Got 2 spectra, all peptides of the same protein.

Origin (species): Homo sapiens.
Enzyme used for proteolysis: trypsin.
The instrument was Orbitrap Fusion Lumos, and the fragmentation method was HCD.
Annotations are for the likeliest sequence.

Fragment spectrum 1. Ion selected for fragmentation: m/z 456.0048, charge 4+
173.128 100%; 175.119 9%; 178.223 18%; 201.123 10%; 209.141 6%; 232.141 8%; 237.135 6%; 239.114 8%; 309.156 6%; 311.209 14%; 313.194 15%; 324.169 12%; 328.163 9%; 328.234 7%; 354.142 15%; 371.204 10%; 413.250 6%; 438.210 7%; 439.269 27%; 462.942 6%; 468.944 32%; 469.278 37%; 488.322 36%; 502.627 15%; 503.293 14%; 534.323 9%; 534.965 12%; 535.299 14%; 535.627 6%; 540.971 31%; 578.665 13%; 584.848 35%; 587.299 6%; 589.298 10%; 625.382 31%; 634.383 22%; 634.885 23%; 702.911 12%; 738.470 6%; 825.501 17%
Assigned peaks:
y1: 175.119
y4: 488.322
y5: 625.382
y5^2: 313.194
y6: 738.470
y7: 825.501
y7^2: 413.250
y8^2: 534.323
y9^2: 584.848
y10^2: 634.383
y11^2: 702.911
y11^3: 468.944
y12^3: 502.627
y13^3: 540.971
y14^3: 578.665
b2: 201.123
a2: 173.128
int(HV-CO): 209.141
int(HV): 237.135
int(TH): 239.114
int(DTH): 354.142
y11^3 isotope: 469.278
y10^2 isotope: 634.885
Possible peptides:
1. SLDTHVTK(+114.04)SLHSIIR, 0.99

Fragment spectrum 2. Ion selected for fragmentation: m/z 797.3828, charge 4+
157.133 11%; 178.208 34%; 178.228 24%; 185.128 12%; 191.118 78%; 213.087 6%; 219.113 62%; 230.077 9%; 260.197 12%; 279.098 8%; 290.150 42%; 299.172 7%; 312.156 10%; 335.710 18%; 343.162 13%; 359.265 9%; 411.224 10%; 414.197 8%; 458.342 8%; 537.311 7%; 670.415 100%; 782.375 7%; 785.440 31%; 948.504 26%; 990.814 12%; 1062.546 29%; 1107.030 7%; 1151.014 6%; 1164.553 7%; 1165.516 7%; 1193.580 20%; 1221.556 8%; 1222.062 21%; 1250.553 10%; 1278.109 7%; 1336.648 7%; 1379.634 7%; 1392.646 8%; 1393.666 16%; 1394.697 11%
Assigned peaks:
y2: 260.197
y3: 359.265
y6: 670.415
y6^2: 335.710
y7: 785.440
y8: 948.504
y9: 1062.546
y10: 1193.580
y20^2: 1278.109
y22^2: 1392.646
b2: 219.113
b3: 290.150
a2: 191.118
int(AL-CO): 157.133
int(AL): 185.128
int(DP): 213.087
int(ND): 230.077
int(DY): 279.098
int(ALN): 299.172
int(PDV): 312.156
int(LND): 343.162
int(PDVV): 411.224
int(ALND): 414.197
Possible peptides:
1. AFALNDLDDYEK(+114.04)HFTVMNYDPDVVLK, 0.99

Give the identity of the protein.
Tubulin--tyrosine ligase-like protein 12 (TTLL12, Q14166).

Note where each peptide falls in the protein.
SLDTHVTKSLHSIIR (426-440), AFALNDLDDYEKHFTVMNYDPDVVLK (499-524).

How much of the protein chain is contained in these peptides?
They account for 41 of the protein's 644 residues (6%).